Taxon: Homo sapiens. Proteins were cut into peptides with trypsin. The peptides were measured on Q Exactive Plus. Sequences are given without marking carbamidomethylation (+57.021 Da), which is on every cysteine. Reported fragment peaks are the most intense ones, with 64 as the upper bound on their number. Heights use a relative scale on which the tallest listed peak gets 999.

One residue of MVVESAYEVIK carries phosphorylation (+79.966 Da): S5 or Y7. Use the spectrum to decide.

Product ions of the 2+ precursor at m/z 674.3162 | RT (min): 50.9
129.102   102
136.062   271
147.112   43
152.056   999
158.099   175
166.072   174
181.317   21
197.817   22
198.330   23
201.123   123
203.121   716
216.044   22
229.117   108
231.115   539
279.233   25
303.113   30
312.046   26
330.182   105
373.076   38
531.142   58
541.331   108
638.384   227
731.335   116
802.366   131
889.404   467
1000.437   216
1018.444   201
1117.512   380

Looking at y5 at 731.335 and y6 at 802.366, the match is with Y7, not with S5. The modification is placed on Y7, which gives MVVESAY[Phospho]EVIK.

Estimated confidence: near certain
Annotated peaks: y1-H2O = 129.10; y1 = 147.11; internal VE-CO = 201.12; a2 = 203.12; internal VE = 229.12; b2 = 231.12; b3 = 330.18; internal Y[Phospho]E = 373.08; internal ESAY[Phospho] = 531.14; y5 = 731.34; y6 = 802.37; y7 = 889.40; y8-H2O = 1000.44; y8 = 1018.44; y9 = 1117.51